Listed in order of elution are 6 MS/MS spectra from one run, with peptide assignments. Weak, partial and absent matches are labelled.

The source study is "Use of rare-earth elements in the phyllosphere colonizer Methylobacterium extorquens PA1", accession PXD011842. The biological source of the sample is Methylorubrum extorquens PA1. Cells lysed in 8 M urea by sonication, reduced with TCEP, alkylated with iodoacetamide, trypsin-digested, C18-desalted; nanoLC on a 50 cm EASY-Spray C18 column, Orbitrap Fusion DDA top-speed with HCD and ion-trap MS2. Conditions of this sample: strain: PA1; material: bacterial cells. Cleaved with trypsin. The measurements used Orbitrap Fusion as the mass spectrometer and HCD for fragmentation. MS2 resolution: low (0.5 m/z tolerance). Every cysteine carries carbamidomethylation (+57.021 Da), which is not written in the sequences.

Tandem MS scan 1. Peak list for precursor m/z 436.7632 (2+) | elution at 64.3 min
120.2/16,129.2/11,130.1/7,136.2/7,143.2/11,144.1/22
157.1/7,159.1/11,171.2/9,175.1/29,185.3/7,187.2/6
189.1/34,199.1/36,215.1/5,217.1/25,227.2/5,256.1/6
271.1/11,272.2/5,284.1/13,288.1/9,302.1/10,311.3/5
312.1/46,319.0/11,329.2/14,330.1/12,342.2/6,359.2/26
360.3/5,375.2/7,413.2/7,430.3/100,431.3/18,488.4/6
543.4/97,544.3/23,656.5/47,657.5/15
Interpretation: DTLLAALR (very high)
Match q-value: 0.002
Protein: Uncharacterized protein (BK022_10285, A0A1S1P6N6)
Taxon: Methylorubrum extorquens
Ions assigned:
120.2/16 ?,129.2/11 ?,130.1/7 ?,136.2/7 ?,143.2/11 ?,144.1/22 ?
157.1/7 y1-H2O,159.1/11 ?,171.2/9 ?,175.1/29 y1,185.3/7 ?,187.2/6 ?
189.1/34 a2,199.1/36 b2-H2O,215.1/5 ?,217.1/25 b2,227.2/5 ?,256.1/6 ?
271.1/11 y2-NH3,272.2/5 ?,284.1/13 ?,288.1/9 y2,302.1/10 a3,311.3/5 ?
312.1/46 b3-H2O,319.0/11 ?,329.2/14 y6²⁺,330.1/12 b3,342.2/6 y3-NH3,359.2/26 y3
360.3/5 y3 13C,375.2/7 ?,413.2/7 y4-NH3,430.3/100 y4,431.3/18 y4 13C,488.4/6 ?
543.4/97 y5,544.3/23 y5 13C,656.5/47 y6,657.5/15 y6 13C

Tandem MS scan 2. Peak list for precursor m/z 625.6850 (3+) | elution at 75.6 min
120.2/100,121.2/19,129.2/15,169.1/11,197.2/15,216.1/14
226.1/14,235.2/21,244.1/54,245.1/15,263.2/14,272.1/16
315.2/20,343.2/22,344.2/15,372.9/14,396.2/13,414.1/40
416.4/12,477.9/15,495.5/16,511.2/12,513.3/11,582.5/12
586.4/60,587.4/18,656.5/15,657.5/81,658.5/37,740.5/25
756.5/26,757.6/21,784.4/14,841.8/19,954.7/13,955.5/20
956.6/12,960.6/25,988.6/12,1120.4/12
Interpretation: ENFSKPVIGFVAGLTAPK (high)
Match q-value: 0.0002
Protein: Succinate--CoA ligase [ADP-forming] subunit alpha (mtkB, A0A1S1P988)
Taxon: Methylorubrum extorquens
Ions assigned:
120.2/100 immonium F,121.2/19 ?,129.2/15 ?,169.1/11 ?,197.2/15 ?,216.1/14 a2
226.1/14 y2-H2O or b2-H2O,235.2/21 ?,244.1/54 b2 or y2,245.1/15 ?,263.2/14 ?,272.1/16 ?
315.2/20 y3,343.2/22 ?,344.2/15 ?,372.9/14 ?,396.2/13 ?,414.1/40 ?
416.4/12 y4,477.9/15 b9-H2O²⁺,495.5/16 ?,511.2/12 ?,513.3/11 ?,582.5/12 ?
586.4/60 y6,587.4/18 y6 13C,656.5/15 ?,657.5/81 y7,658.5/37 y7 13C,740.5/25 ?
756.5/26 y8,757.6/21 ?,784.4/14 b7-H2O,841.8/19 ?,954.7/13 ?,955.5/20 ?
956.6/12 ?,960.6/25 y10,988.6/12 ?,1120.4/12 ?

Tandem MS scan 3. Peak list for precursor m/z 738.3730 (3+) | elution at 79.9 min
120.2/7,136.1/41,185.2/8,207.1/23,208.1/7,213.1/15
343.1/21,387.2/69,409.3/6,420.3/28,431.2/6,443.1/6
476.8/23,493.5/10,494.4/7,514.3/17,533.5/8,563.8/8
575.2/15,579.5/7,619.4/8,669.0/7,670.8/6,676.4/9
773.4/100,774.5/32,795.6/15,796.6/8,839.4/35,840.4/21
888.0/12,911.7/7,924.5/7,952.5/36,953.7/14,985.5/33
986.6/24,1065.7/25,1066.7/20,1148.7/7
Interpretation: AAHYAPLDILYPDPGFEPAR (very high)
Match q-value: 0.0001
Ions assigned:
120.2/7 immonium F,136.1/41 immonium Y,185.2/8 ?,207.1/23 ?,208.1/7 ?,213.1/15 ?
343.1/21 y3,387.2/69 y7²⁺,409.3/6 ?,420.3/28 b8²⁺,431.2/6 ?,443.1/6 b4
476.8/23 b9²⁺,493.5/10 y9²⁺,494.4/7 ?,514.3/17 b5,533.5/8 b10²⁺,563.8/8 ?
575.2/15 y10²⁺,579.5/7 ?,619.4/8 y5,669.0/7 ?,670.8/6 ?,676.4/9 y6
773.4/100 y7,774.5/32 y7 13C,795.6/15 ?,796.6/8 ?,839.4/35 b8,840.4/21 b8 13C
888.0/12 ?,911.7/7 ?,924.5/7 a9,952.5/36 b9,953.7/14 b9 13C,985.5/33 y9
986.6/24 y9 13C,1065.7/25 b10,1066.7/20 b10 13C,1148.7/7 y10

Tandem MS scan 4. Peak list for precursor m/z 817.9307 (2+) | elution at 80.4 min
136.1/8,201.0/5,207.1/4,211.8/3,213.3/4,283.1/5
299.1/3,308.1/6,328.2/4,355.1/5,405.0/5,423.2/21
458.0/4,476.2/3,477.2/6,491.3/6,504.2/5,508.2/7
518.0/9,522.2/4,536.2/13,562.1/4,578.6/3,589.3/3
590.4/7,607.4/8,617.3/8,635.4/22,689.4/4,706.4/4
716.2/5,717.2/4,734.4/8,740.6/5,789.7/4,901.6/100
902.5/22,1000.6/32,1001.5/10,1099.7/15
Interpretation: SGYDIVVPSGPFLQR (high)
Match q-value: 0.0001
Ions assigned:
136.1/8 immonium Y,201.0/5 ?,207.1/4 ?,211.8/3 ?,213.3/4 ?,283.1/5 ?
299.1/3 ?,308.1/6 b3,328.2/4 ?,355.1/5 ?,405.0/5 b4-H2O,423.2/21 b4
458.0/4 ?,476.2/3 ?,477.2/6 ?,491.3/6 ?,504.2/5 ?,508.2/7 a5
518.0/9 ?,522.2/4 ?,536.2/13 b5,562.1/4 ?,578.6/3 ?,589.3/3 ?
590.4/7 ?,607.4/8 ?,617.3/8 b6-H2O,635.4/22 b6,689.4/4 ?,706.4/4 a7
716.2/5 ?,717.2/4 ?,734.4/8 b7,740.6/5 ?,789.7/4 ?,901.6/100 y8
902.5/22 y8 13C,1000.6/32 y9,1001.5/10 y9 13C,1099.7/15 y10

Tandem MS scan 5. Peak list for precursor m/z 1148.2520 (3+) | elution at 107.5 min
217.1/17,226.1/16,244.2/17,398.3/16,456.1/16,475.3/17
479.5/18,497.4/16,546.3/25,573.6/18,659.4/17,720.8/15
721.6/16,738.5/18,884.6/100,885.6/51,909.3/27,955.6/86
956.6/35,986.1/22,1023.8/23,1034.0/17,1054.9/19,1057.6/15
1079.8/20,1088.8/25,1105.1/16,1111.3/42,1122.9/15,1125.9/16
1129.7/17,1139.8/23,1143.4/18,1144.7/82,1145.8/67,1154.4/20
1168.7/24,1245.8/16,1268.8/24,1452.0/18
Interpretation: GTGPALNDLMAGQVDFMTDQIVNVAPQIAGGTIK (low)
Ions assigned:
217.1/17 ?,226.1/16 ?,244.2/17 ?,398.3/16 ?,456.1/16 ?,475.3/17 y5
479.5/18 ?,497.4/16 b6,546.3/25 y6,573.6/18 ?,659.4/17 y7,720.8/15 b15²⁺
721.6/16 ?,738.5/18 ?,884.6/100 y9,885.6/51 y9 13C,909.3/27 ?,955.6/86 y10
956.6/35 y10 13C,986.1/22 ?,1023.8/23 ?,1034.0/17 ?,1054.9/19 ?,1057.6/15 ?
1079.8/20 b21-H2O²⁺,1088.8/25 b21²⁺,1105.1/16 ?,1111.3/42 ?,1122.9/15 ?,1125.9/16 ?
1129.7/17 ?,1139.8/23 ?,1143.4/18 ?,1144.7/82 ?,1145.8/67 ?,1154.4/20 ?
1168.7/24 y12,1245.8/16 ?,1268.8/24 ?,1452.0/18 ?

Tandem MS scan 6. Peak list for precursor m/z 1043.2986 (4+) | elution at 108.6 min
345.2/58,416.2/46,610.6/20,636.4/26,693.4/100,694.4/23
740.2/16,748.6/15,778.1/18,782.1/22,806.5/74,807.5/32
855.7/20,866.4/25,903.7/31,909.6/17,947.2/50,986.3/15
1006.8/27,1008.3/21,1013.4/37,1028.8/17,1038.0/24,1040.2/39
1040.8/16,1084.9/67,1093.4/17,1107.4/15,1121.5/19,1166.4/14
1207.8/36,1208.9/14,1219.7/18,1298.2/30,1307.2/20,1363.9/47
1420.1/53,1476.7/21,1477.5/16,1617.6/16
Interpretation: VADANDTHAIASALETFLQSSDRPTLIIVNSIIGYGAPTK (high)
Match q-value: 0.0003
Protein: Transketolase (Mchl_4964, B7KTA9)
Taxon: Methylorubrum extorquens
Ions assigned:
345.2/58 y3,416.2/46 y4,610.6/20 y12²⁺ or b13-H2O²⁺,636.4/26 y6,693.4/100 y7,694.4/23 y7 13C
740.2/16 ?,748.6/15 ?,778.1/18 ?,782.1/22 ?,806.5/74 y8,807.5/32 y8 13C
855.7/20 ?,866.4/25 ?,903.7/31 ?,909.6/17 b26³⁺,947.2/50 b27³⁺,986.3/15 ?
1006.8/27 y10,1008.3/21 b10,1013.4/37 ?,1028.8/17 b20²⁺,1038.0/24 ?,1040.2/39 ?
1040.8/16 ?,1084.9/67 b31³⁺,1093.4/17 ?,1107.4/15 ?,1121.5/19 ?,1166.4/14 ?
1207.8/36 b23²⁺,1208.9/14 ?,1219.7/18 y12,1298.2/30 ?,1307.2/20 ?,1363.9/47 ?
1420.1/53 b27²⁺,1476.7/21 b28²⁺,1477.5/16 ?,1617.6/16 b31-H2O²⁺